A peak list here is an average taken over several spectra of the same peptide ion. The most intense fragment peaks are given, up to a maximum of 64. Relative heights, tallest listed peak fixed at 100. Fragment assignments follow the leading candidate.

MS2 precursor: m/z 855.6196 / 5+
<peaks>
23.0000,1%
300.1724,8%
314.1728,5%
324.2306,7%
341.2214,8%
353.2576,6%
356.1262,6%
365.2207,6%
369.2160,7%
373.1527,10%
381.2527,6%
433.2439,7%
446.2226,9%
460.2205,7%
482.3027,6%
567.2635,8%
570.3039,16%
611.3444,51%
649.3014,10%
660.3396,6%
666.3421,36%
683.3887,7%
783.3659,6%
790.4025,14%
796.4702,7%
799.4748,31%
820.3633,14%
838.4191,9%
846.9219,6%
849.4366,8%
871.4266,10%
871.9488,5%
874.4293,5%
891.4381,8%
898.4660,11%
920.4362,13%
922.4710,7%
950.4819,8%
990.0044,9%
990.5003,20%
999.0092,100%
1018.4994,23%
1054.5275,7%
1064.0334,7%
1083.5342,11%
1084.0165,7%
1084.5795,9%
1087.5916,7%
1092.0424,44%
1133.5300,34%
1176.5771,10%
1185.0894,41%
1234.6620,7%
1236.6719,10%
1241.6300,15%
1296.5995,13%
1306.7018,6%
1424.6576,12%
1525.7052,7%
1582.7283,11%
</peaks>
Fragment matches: y4 = 433.2439, y5 = 570.3039, y6 = 683.3887, y7 = 796.4702, y9 = 1087.5916, y10 = 1234.6620, y17^2 = 950.4819, y18^2 = 999.0092, y18^3 = 666.3421, y20^2 = 1092.0424, y21^2 = 1185.0894, y21^3 = 790.4025, y22^2 = 1241.6300, b5 = 649.3014, b7 = 820.3633, b8^2 = 460.2205, b9 = 1018.4994, b10 = 1133.5300, b10^2 = 567.2635, b11 = 1296.5995, b12 = 1424.6576, b13 = 1525.7052, b14 = 1582.7283, y18-H2O^2 = 990.0044, y19-H2O^2 = 1054.5275, y20-NH3^2 = 1083.5342, y21-NH3^2 = 1176.5771, a9 = 990.5003, internal IW = 300.1724, internal VVD = 314.1728, internal PII = 324.2306, internal TGPI = 369.2160, internal WGE = 373.1527, internal GPII = 381.2527
Top candidate: YVDRN[+0.9840]GNVVDYQTGPIIWGEPGTNGQHAFYQLIHQGTK
Certainty: 95%
Alternative assignments: n/a
Mods: deamidation on N5
Intensity explained: 68%
Cleavages seen: 20 of 37
Order not fixed by the main ion series: Y1-N5, G6-N7, P15-I16, G19-E20, G22-A28, Y30-Q31, Q35-K38

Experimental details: The sample was obtained from Escherichia coli. Fragmentation was carried out by HCD.